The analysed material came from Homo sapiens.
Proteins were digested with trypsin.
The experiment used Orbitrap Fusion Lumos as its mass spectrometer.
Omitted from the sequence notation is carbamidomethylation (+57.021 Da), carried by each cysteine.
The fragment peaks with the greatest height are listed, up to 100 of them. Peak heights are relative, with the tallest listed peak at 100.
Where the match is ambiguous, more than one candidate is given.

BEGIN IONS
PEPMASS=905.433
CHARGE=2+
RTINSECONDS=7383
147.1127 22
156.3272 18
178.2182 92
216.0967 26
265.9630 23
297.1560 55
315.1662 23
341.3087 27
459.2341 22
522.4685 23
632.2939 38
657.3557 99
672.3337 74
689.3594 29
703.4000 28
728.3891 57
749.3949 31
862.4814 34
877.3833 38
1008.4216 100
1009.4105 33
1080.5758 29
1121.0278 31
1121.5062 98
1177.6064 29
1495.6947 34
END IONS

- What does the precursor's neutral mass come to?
  By the relation M = (m/z − 1.00728) × 2, M is 1808.851 Da.

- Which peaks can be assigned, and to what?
  147.11: y1; 632.29: y5; 877.38: y7; 1008.42: y8; 1121.51: y9; 1495.69: y12; 216.10: b2; 315.17: b3; 689.36: b6; 297.16: b3-H2O; 672.33: b6-NH3

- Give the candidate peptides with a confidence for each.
  1. QSVFNIIMNMNEQNK [99%]

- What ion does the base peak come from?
  The ion y8 gives the peak at m/z 1008.4216; it corresponds to the last 8 residues (MNMNEQNK), charge 1+.

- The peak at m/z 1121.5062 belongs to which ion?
  The peak at m/z 1121.5062 is the ion y9, which here means the last 9 residues (IMNMNEQNK), charge 1+.

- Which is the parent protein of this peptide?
  Phosphatidylinositol-3,5-bisphosphate 3-phosphatase MTMR6 (MTMR6, Q9Y217), residues 510 to 524.

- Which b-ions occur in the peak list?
  b2, b3 and b6.